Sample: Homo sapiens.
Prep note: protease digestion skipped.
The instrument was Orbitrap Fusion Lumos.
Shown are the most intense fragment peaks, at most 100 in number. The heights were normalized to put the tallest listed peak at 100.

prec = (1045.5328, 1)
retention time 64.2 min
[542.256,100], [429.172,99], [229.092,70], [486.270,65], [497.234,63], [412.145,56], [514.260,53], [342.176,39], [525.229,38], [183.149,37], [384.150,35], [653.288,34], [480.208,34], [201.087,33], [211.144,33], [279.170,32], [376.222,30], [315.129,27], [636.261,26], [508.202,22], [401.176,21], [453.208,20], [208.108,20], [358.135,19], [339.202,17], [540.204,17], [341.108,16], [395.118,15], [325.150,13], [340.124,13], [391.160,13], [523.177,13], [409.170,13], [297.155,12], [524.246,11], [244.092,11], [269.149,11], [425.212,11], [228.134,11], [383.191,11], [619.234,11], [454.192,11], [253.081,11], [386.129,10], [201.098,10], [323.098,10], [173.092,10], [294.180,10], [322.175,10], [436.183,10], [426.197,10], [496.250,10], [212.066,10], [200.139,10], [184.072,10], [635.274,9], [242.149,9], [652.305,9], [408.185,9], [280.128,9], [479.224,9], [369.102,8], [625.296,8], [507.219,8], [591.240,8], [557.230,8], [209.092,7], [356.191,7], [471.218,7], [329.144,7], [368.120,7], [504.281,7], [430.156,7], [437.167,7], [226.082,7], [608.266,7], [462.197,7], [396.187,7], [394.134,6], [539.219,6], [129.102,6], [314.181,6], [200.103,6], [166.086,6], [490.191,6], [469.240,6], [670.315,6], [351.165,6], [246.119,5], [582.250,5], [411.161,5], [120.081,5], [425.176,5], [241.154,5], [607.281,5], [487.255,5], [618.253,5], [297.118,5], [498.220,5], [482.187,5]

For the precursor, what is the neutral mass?
First m/z − 1.00728, then × 1: 1044.526 Da.

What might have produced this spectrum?
AENNIQPIF
Chance of being right: 99%
Close rivals: none

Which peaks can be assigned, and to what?
120.081 is immonium F, 166.086 is y1+, 173.092 is a2+, 201.087 is b2+, 279.170 is y2+, 315.129 is b3+, 339.202 is int(IQP), 340.124 is int(ENN-H2O), 342.176 is int(NNI), 356.191 is int(NIQ), 358.135 is int(ENN), 376.222 is y3+, 401.176 is a4+, 411.161 is b4-H2O+, 412.145 is b4-NH3+, 429.172 is b4+, 471.218 is int(ENNI), 486.270 is y4-H2O+, 487.255 is y4-NH3+, 504.281 is y4+, 514.260 is a5+, 524.246 is b5-H2O+, 525.229 is b5-NH3+, 542.256 is b5+, 652.305 is b6-H2O+, 653.288 is b6-NH3+, 670.315 is b6+

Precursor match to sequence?
Expected m/z 1045.5313; deviation +1.4 ppm.

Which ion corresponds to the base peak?
m/z 542.256 is due to b5+, that is, the first 5 residues (AENNI), charge 1+.

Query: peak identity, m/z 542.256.
Assignment for m/z 542.256: b5+, i.e. the first 5 residues (AENNI), charge 1+.

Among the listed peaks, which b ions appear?
b2, b3, b4, b5 and b6.